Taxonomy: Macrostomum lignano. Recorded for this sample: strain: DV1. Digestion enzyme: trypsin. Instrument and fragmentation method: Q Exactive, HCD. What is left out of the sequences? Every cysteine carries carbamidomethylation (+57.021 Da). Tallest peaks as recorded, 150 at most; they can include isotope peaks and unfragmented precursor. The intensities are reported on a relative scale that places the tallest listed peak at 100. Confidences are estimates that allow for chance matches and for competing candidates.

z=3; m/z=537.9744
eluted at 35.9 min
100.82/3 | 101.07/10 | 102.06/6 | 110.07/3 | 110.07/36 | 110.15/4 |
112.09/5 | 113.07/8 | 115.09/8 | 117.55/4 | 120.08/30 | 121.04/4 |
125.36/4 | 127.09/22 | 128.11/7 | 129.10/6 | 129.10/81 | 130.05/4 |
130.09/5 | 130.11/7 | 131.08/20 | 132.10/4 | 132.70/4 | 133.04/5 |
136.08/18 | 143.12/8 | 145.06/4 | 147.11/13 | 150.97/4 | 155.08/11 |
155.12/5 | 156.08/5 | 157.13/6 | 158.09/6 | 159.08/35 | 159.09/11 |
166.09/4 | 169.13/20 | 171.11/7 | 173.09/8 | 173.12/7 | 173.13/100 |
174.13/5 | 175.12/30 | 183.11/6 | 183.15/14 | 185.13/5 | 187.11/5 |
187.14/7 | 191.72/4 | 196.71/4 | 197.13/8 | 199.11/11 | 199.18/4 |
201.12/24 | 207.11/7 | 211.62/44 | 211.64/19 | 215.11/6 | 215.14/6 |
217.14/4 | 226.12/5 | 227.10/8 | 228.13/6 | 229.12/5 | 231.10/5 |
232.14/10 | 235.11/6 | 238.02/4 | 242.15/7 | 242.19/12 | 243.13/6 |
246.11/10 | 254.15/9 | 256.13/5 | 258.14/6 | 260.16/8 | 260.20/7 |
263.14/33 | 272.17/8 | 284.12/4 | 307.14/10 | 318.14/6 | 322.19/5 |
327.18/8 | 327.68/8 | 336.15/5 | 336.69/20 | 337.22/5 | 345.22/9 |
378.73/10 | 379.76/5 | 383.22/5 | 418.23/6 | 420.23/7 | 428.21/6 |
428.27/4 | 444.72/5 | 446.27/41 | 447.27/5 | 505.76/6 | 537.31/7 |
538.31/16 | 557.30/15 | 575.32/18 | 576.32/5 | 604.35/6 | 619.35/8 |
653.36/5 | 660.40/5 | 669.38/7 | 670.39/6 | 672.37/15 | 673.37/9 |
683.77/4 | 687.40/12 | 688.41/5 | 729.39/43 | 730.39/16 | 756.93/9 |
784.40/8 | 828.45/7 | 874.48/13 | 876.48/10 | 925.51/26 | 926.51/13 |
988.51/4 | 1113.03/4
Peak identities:
* 175.12 = y1 +R
* 232.14 = y2 +G
* 345.22 = y3 +L
* 446.27 = y4 +T
* 575.32 = y5 +E
* 672.37 = y6 +P
* 336.69 = y6++
* 729.39 = y7 +G
* 828.45 = y8 +V
* 925.51 = y9 +P
* 159.08 = b2 +TG
* 246.11 = b3 +S
* 687.40 = b7
* 158.09 = y1-NH3
* 215.11 = y2-NH3
* 428.21 = b5-H2O
* 131.08 = a2
* 254.15 = internal PVG
* 284.12 = internal GPE
* 102.06 = E immonium
* 112.09 = R-NH3 immonium
* 447.27 = y4 isotope
* 576.32 = y5 isotope
* 673.37 = y6 isotope
* 688.41 = b7 isotope
* 730.39 = y7 isotope
* 926.51 = y9 isotope
Proposed peptide: TGSSIKIPVGPETLGR
Probability: 99%
Elemental formula: C70H122N20O23
Theoretical neutral mass: 1610.8992 Da
Matched intensity: 28%
Backbone bonds with an ion: 11 of 15
Measured neutral mass: 1610.901 Da
Termini: one end was not made by the enzyme
Order not shown by the fragments: T1-G2, S4-I7